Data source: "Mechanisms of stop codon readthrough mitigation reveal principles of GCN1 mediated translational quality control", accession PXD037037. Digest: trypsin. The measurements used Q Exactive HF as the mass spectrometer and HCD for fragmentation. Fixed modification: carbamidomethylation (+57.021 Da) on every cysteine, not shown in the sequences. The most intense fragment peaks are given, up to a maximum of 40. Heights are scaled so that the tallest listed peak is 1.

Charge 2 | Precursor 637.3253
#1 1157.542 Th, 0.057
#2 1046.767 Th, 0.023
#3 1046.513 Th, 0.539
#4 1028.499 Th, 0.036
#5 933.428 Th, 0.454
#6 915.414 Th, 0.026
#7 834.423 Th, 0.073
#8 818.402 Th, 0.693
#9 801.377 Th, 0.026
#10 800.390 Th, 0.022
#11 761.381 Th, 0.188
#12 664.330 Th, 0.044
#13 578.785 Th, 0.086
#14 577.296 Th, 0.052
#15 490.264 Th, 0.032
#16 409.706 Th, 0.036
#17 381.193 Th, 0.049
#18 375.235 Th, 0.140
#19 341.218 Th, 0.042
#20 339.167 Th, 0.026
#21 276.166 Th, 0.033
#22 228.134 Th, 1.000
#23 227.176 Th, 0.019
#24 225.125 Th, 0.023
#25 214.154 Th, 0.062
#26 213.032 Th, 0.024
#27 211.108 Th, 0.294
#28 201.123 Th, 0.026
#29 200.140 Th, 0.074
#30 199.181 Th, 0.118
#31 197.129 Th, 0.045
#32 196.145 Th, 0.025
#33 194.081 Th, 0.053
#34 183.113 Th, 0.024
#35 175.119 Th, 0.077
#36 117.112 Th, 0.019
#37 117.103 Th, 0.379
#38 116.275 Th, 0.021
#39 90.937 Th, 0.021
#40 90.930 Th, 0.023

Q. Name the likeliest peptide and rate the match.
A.
  VQIDGPSSDVTR (confidence 0.99)

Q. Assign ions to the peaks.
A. y1 +R at 175.119 | y2 +T at 276.166 | y3 +V at 375.235 | y4 +D at 490.264 | y5 +S at 577.296 | y6 +S at 664.330 | y7 +P at 761.381 | y7(2+) at 381.193 | y8 +G at 818.402 | y8(2+) at 409.706 | y9 +D at 933.428 | y10 +I at 1046.513 | b2 +VQ at 228.134 | b3 +I at 341.218 | y8-H2O at 800.390 | y8-NH3 at 801.377 | y9-H2O at 915.414 | y10-H2O at 1028.499 | y11-NH3 at 1157.542 | y11-H2O(2+) at 578.785 | b2-NH3 at 211.108 | a2 at 200.140 | internal VT-H2O at 183.113 | internal VT at 201.123